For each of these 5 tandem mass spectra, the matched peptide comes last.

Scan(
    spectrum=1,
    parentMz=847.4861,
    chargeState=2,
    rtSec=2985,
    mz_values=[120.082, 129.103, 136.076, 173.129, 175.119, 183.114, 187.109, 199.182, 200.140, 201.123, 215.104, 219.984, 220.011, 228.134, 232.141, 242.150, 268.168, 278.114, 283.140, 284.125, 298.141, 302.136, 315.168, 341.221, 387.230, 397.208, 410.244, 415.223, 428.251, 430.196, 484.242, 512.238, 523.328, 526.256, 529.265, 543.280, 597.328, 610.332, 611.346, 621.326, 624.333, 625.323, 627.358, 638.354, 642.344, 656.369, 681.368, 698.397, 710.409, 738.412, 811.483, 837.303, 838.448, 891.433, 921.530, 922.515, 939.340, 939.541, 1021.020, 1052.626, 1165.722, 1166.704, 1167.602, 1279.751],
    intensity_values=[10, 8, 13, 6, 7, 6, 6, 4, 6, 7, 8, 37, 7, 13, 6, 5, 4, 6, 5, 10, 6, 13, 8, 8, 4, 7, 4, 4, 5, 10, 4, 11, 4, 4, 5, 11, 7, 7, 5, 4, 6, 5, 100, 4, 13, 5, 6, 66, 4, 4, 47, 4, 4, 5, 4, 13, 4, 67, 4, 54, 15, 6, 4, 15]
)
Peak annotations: {"175.12": "y1 +R", "232.14": "y2 +G", "627.36": "y7", "698.40": "y8 +A", "811.48": "y9 +L", "939.54": "y10 +Q", "1052.63": "y11 +L", "1165.72": "y12 +L", "1279.75": "y13 +N", "215.10": "b2 +VD", "302.14": "b3 +S", "415.22": "b4 +L", "529.27": "b5 +N", "642.34": "b6 +L", "610.33": "y7-17", "681.37": "y8-17", "922.52": "y10-17", "284.13": "b3-18", "397.21": "b4-18", "512.24": "b5-17", "624.33": "b6-18", "625.32": "b6-17", "738.41": "b7-17", "187.11": "a2", "173.13": "internal SL-28", "183.11": "internal SL-18", "200.14": "internal LN-28", "201.12": "internal SL", "228.13": "internal LN", "242.15": "internal LQ", "283.14": "internal APGG", "315.17": "internal SLN", "341.22": "internal LNL", "410.24": "internal QLAP", "428.25": "internal SLNL", "430.20": "internal DSLN"}
Suggested sequence: VDSLNLLQLAPGGALGR [high]
PTMs: none | Chemical formula: C74H128N22O23 | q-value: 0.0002

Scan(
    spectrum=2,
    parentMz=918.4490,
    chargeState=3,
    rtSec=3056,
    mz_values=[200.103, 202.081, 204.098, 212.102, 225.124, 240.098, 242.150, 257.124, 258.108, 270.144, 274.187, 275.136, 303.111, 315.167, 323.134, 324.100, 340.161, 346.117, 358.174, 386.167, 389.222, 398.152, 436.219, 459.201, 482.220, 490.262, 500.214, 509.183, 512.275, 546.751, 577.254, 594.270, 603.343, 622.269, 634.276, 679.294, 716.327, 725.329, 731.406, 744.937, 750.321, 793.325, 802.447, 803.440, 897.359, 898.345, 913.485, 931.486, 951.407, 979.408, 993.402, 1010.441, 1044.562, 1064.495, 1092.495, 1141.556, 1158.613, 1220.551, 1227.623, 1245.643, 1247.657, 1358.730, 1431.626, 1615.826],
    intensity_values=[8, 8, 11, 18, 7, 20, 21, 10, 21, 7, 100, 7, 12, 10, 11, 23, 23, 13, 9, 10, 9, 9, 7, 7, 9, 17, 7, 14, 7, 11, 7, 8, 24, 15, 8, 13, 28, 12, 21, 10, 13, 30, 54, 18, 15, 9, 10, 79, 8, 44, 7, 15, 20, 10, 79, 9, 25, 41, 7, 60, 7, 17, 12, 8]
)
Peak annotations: {"274.19": "y2 +VR", "490.26": "y4 +TD", "603.34": "y5 +I", "731.41": "y6 +Q", "802.45": "y7 +A", "931.49": "y8 +E", "1044.56": "y9 +L", "1158.61": "y10 +N", "1245.64": "y11 +S", "1358.73": "y12 +I", "1615.83": "y14 +EQ", "324.10": "b2 +YC[Carbamidomethyl]", "509.18": "b4 +GQ", "622.27": "b5 +L", "750.32": "b6 +Q", "897.36": "b7 +M[Oxidation]", "1010.44": "b8 +I", "913.49": "y8-18", "1227.62": "y11-18", "594.27": "a5", "200.10": "internal AQ", "202.08": "internal SN", "240.10": "internal QE-18", "242.15": "internal QL", "258.11": "internal QE", "315.17": "internal ISN", "346.12": "internal C[Carbamidomethyl]GQ", "386.17": "internal QEQ", "459.20": "internal C[Carbamidomethyl]GQL"}
Suggested sequence: YC[Carbamidomethyl]GQLQM[Oxidation]IQEQISNLEAQITDVR [high]
PTMs: carbamidomethylation on C2 and oxidation on M7 | Chemical formula: C115H189N33O41S2 | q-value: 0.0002

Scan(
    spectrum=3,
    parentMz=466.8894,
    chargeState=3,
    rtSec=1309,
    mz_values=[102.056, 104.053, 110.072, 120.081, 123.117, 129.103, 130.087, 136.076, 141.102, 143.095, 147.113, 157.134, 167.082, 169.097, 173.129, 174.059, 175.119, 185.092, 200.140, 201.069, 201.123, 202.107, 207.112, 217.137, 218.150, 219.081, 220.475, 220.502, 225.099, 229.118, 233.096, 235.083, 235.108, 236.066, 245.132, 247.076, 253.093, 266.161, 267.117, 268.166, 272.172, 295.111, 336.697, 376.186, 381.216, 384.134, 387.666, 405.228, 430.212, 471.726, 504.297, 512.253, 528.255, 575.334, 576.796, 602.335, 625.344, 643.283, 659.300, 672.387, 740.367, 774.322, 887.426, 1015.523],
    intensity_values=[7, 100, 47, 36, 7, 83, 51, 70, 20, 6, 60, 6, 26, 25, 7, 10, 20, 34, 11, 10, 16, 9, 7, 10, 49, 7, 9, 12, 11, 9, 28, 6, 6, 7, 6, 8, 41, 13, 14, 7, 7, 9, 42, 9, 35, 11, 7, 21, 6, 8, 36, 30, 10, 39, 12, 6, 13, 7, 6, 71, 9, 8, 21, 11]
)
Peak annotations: {"147.11": "y1 +K", "218.15": "y2 +A", "381.22": "y3 +Y", "512.25": "y4 +M", "625.34": "y5 +L", "740.37": "y6 +D", "1015.52": "y8 +KF", "576.80": "y9(2+) +H", "247.08": "b2 +MD", "384.13": "b3 +H", "659.30": "b5 +KF", "774.32": "b6 +D", "387.67": "b6(2+)", "887.43": "b7 +L", "129.10": "y1-18", "130.09": "y1-17", "200.14": "y2-18", "201.12": "y2-17", "219.08": "a2", "207.11": "internal YA-28", "217.14": "internal LM-28", "225.10": "internal DH-28", "229.12": "internal DL", "235.11": "internal YA", "245.13": "internal LM", "253.09": "internal DH", "266.16": "internal HK", "267.12": "internal MY-28", "295.11": "internal MY", "376.19": "internal FDL", "528.26": "internal DHKF", "104.05": "immonium M", "110.07": "immonium H", "120.08": "immonium F", "136.08": "immonium Y"}
Suggested sequence: MDHKFDLMYAK [high]
PTMs: none | Chemical formula: C63H95N15O17S2 | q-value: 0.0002

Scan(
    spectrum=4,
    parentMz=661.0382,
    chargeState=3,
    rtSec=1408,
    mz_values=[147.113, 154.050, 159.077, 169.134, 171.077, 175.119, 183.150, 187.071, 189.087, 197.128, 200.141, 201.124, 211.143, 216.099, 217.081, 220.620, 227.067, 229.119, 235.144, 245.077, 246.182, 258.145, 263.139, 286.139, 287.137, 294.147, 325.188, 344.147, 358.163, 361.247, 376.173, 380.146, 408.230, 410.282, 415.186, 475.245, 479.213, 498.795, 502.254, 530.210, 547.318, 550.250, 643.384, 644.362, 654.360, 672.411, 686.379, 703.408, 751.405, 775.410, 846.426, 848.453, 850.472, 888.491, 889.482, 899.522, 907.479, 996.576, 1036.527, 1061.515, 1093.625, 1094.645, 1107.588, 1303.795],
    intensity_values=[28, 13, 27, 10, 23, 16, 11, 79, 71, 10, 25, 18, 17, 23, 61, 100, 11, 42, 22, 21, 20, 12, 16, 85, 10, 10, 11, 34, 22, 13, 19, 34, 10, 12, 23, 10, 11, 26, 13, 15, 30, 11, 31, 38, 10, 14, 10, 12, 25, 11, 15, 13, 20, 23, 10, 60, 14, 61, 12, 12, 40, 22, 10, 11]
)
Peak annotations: {"147.11": "y1 +K", "246.18": "y2 +V", "703.41": "y6", "899.52": "y8 +PV", "996.58": "y9 +P", "498.80": "y9(2+)", "1093.63": "y10 +P", "547.32": "y10(2+)", "217.08": "b2 +SE", "380.15": "b3 +Y", "479.21": "b4 +V", "550.25": "b5 +A", "775.41": "b7 +KP", "888.49": "b8 +L", "686.38": "y6-17", "643.38": "y12-18(2+)", "189.09": "a2", "325.19": "internal PVQ"}
Suggested sequence: SEYVAKPLPPPVQTVEVK [high]
PTMs: none | Chemical formula: C92H149N21O27 | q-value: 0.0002

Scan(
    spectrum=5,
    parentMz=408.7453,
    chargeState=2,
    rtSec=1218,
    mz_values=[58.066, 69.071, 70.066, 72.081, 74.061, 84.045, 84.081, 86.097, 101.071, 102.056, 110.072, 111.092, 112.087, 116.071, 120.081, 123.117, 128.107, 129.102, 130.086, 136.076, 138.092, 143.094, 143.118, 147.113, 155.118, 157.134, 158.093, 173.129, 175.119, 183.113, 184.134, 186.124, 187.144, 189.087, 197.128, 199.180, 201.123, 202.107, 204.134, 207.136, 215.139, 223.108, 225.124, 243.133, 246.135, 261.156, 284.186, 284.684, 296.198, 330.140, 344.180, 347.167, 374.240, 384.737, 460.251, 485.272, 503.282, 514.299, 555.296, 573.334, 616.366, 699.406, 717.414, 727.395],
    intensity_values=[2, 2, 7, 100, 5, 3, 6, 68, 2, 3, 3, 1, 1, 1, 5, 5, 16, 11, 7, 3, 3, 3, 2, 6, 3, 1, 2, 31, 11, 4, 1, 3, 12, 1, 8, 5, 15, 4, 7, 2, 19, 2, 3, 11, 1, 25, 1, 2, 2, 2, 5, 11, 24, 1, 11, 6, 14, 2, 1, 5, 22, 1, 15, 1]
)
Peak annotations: {"147.11": "y1 +K", "204.13": "y2 +G", "261.16": "y3 +G", "374.24": "y4 +L", "503.28": "y5 +E", "616.37": "y6 +L", "717.41": "y7 +T", "201.12": "b2 +VT", "129.10": "y1-18", "130.09": "y1-17", "186.12": "y2-18", "485.27": "y5-18", "699.41": "y7-18", "183.11": "b2-18", "296.20": "b3-18", "173.13": "a2", "187.14": "internal TL-28", "197.13": "internal TL-18", "215.14": "internal TL", "225.12": "internal LE-18", "243.13": "internal LE", "344.18": "internal TLE", "72.08": "immonium V", "74.06": "immonium T", "84.05": "immonium E-18", "84.08": "immonium K-17", "86.10": "immonium L/I", "102.06": "immonium E"}
Suggested sequence: VTLELGGK [fairly high] or LSLELGGK [very low]
PTMs: none | Chemical formula: C36H65N9O12 | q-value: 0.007

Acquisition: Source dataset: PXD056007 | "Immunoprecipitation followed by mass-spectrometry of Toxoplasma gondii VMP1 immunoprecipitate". Sample from Toxoplasma gondii RH. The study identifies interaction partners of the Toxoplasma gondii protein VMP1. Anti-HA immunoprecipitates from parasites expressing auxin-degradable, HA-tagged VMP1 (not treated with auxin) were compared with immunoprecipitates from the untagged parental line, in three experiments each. The digesting enzyme was trypsin. The measurements used Q Exactive HF as the mass spectrometer and HCD for fragmentation.